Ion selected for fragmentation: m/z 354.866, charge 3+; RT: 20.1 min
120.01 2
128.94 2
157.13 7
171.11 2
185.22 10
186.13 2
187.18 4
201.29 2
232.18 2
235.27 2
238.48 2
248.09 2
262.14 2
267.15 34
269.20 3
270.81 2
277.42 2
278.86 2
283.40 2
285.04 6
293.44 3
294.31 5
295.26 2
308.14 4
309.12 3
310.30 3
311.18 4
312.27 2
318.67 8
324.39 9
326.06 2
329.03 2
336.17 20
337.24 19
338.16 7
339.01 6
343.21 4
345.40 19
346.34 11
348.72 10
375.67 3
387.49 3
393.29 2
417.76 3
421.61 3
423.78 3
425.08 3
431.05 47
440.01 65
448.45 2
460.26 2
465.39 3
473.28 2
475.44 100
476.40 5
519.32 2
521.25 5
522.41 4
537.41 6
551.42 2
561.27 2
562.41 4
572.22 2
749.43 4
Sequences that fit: {"LAEETFKPK": "90%"}
Modifications: none
Elemental formula: C49H79N11O15
Calculated mass: 1061.5757 Da
Intensity explained: 37%
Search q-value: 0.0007
Measured neutral mass: 1061.576 Da
Residues whose order the peaks leave open: E4-T5, F6-K9
Marked peaks: 475.44 y8^2; 440.01 y7^2; 185.22 b2; 157.13 a2; 749.43 y6; 120.01 immonium F; 519.32 y4

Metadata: Taxon: Verticillium longisporum. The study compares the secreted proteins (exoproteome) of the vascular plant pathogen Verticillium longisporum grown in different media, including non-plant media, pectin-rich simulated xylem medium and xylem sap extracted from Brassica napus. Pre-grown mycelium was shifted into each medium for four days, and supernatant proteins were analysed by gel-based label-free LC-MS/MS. Recorded for this sample: strain: Vl43; material: culture supernatant (exoproteome); medium: simulated xylem medium; time: 4 days in test medium after 4 days pre-culture. Peptides were produced with trypsin as the protease. Acquisition details: instrument LTQ Orbitrap Velos, fragmentation CID. Low-resolution MS/MS; allow 0.5 m/z on fragment masses.